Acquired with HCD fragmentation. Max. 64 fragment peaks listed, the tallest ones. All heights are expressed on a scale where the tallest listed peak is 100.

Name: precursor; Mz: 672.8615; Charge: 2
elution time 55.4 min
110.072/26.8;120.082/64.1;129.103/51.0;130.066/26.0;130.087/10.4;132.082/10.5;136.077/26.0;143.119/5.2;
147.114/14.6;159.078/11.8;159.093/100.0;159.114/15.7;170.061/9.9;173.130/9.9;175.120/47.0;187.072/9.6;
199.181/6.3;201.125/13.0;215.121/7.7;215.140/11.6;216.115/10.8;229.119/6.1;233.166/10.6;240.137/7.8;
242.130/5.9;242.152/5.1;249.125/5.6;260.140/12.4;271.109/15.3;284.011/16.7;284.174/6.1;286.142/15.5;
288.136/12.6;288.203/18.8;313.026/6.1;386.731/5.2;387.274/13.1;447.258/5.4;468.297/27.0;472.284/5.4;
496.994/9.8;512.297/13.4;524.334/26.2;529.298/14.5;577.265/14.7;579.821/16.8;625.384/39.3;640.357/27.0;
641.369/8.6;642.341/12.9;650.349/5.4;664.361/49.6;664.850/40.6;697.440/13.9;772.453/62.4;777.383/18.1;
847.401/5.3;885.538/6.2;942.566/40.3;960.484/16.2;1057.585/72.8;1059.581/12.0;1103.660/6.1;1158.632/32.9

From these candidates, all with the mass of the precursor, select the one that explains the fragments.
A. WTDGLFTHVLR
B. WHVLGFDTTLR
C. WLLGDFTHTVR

A, i.e. WTDGLFTHVLR. Matched b and y fragment ions: 14 for A, 4 for B and 4 for C.

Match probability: 99%
What each peak is:
159.093: W immonium
1057.585: y(9)
120.082: F immonium
772.453: y(6)
175.120: y(1)
942.566: y(8)
625.384: y(5)
1158.632: y(10)
110.072: H immonium
524.334: y(4)
288.203: y(2)
579.821: y(10)^2
286.142: internal DGL
529.298: y(9)^2
387.274: y(3)
288.136: b(2)
260.140: a(2)
885.538: y(7)
249.125: internal FT
386.731: y(6)^2